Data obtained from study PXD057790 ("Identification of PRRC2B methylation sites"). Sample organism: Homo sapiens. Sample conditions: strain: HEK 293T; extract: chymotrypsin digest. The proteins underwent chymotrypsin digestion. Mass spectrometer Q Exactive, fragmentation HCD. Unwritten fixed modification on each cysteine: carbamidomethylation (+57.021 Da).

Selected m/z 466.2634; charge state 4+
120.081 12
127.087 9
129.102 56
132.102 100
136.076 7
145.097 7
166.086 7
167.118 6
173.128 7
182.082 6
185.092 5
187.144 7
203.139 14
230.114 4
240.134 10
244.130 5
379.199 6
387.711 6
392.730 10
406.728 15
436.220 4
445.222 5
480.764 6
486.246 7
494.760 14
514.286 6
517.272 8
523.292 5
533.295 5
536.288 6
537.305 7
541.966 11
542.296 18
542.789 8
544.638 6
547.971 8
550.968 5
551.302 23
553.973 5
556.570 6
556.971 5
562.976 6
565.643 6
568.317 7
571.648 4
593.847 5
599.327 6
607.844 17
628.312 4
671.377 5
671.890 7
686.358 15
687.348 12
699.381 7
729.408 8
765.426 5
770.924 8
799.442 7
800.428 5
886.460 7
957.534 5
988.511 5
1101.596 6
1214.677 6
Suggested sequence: KEMKEKDVLIKDTTAL
How sure: 99%
Precursor error: +0.8 ppm | Bonds covered: 9 of 15 | From protein: Leucine-rich PPR motif-containing protein, mitochondrial (LRPPRC, P42704) | Residues: 772-787 | Taxon: Homo sapiens | Neutral mass: 1861.024 Da | Order not fixed by the main ion series: K1-K6
Marked peaks:
120.081 12 ?
127.087 9 ?
129.102 56 ?
132.102 100 y1+
136.076 7 ?
145.097 7 ?
166.086 7 ?
167.118 6 ?
173.128 7 ?
182.082 6 ?
185.092 5 ?
187.144 7 ?
203.139 14 y2+
230.114 4 ?
240.134 10 b2-H2O+
244.130 5 int. KD
379.199 6 b6-NH3++
387.711 6 b6++
392.730 10 ?
406.728 15 ?
436.220 4 b7-H2O++
445.222 5 b7++
480.764 6 ?
486.246 7 b8-NH3++
494.760 14 b8++
514.286 6 ?
517.272 8 ?
523.292 5 ?
533.295 5 ?
536.288 6 ?
537.305 7 ?
541.966 11 ?
542.296 18 b9-H2O++
542.789 8 b9-NH3++
544.638 6 ?
547.971 8 ?
550.968 5 ?
551.302 23 b9++
553.973 5 b14+++
556.570 6 ?
556.971 5 ?
562.976 6 ?
565.643 6 ?
568.317 7 ?
571.648 4 ?
593.847 5 ?
599.327 6 b10-NH3++
607.844 17 b10++
628.312 4 b5-H2O+
671.377 5 ?
671.890 7 b11++
686.358 15 ?
687.348 12 ?
699.381 7 ?
729.408 8 b12++
765.426 5 ?
770.924 8 b13-H2O++
799.442 7 ?
800.428 5 ?
886.460 7 ?
957.534 5 ?
988.511 5 b8+
1101.596 6 b9+
1214.677 6 b10+